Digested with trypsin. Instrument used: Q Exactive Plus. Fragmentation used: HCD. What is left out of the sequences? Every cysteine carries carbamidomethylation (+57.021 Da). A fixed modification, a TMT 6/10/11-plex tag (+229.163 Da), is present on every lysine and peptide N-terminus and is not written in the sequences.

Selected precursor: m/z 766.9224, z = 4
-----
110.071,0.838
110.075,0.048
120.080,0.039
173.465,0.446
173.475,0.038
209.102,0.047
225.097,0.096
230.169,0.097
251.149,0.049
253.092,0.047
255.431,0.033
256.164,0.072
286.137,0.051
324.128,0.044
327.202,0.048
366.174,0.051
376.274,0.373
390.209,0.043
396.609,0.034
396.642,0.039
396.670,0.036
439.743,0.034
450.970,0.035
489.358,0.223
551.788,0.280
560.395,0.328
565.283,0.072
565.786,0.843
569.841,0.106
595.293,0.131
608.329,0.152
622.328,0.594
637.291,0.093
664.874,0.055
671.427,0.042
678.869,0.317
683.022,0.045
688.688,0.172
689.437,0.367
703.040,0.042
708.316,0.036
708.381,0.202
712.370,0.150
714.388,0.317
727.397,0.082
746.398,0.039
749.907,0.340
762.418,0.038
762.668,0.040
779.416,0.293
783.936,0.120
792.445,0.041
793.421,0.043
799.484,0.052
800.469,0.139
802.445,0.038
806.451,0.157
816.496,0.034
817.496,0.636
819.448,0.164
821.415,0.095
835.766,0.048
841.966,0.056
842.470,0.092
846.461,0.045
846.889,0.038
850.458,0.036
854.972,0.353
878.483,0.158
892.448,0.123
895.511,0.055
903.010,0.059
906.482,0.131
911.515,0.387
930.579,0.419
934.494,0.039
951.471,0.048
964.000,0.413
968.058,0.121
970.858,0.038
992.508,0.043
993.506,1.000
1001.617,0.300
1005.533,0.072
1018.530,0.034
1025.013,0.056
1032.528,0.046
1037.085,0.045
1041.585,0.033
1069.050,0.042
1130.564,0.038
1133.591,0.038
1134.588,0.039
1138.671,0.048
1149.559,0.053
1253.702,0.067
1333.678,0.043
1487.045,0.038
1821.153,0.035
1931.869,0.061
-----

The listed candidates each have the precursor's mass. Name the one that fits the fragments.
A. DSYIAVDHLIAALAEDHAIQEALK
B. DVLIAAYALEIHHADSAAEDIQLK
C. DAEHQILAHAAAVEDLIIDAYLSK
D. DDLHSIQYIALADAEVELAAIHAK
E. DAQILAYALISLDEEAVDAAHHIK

A, i.e. DSYIAVDHLIAALAEDHAIQEALK. Ion matches (b and y): 35 for A, 2 for B, 1 for C, 4 for D and 2 for E.

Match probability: 99%
Peaks accounted for: b(7) 993.51, b(8)²⁺ 565.79, H immonium 110.07, y(5) 817.50, b(9)²⁺ 622.33, y(6) 930.58, b(16)²⁺ 964.00, y(15)²⁺ 911.52, y(1) 376.27, y(4) 689.44, y(14)²⁺ 854.97, b(12)²⁺ 749.91, y(3) 560.40, b(10)²⁺ 678.87, b(11)²⁺ 714.39, y(7) 1001.62, b(5) 779.42, y(2) 489.36, b(4) 708.38, b(17)³⁺ 688.69, y(13)²⁺ 819.45, b(6) 878.48, b(13)²⁺ 806.45, b(18)³⁺ 712.37, y(5)-NH3 800.47, b(3) 595.29, b(15)²⁺ 906.48, y(16)²⁺ 968.06, y(12)²⁺ 783.94, y(8)²⁺ 569.84, tag ion 230.17, int. DH-CO 225.10, b(14)²⁺ iso1 842.47, y(11)²⁺ 727.40, int. IAA 256.16, y(9) 1253.70, y(15)-NH3²⁺ 903.01, b(14)²⁺ 841.97, y(5)-H2O 799.48, int. AVD 286.14, int. DHL 366.17, int. HL 251.15, y(8) 1138.67, int. AALA 327.20, b(21)³⁺ 835.77, int. HA 209.10, int. DH 253.09, b(17)²⁺ 1032.53, y(14)-NH3²⁺ 846.46, int. DHA 324.13, y(4)-H2O 671.43, prec-NH3⁴⁺ 762.67, prec-H2O⁴⁺ 762.42, b(8) 1130.56